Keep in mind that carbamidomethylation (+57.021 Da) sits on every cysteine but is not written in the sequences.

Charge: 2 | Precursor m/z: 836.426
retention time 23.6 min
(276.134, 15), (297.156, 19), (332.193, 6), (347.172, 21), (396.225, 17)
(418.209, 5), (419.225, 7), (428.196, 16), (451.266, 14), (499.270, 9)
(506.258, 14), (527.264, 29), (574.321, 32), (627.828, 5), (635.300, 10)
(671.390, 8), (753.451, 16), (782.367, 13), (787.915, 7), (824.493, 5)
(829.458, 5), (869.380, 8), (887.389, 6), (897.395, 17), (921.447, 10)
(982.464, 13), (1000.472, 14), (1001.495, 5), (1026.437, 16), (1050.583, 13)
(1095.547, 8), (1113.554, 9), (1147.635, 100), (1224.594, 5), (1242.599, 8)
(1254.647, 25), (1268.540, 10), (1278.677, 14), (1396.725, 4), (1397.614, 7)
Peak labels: {"671.390": "y5", "829.458": "y7", "1254.647": "y11", "627.828": "y11^2+", "1396.725": "y13", "276.134": "b2", "347.172": "b3", "418.209": "b4"}
Matches:
#1 FQAAPEQASAPQWLK: 90%
Chemical formula: C77H114N20O22 | Bonds covered: 5 of 14 | Measured neutral mass: 1670.837 Da

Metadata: Sampled organism(s): Myxococcus xanthus. Experimental condition: material: cells; treatment: biotin 100 µM and cephalexin 35 µg/ml; time: 4 h; medium: 1% CTT liquid medium; extract: streptavidin enrichment of biotinylated proteins, on-bead tryptic digest. The protease used was trypsin. Setup: Orbitrap Exploris 480, HCD.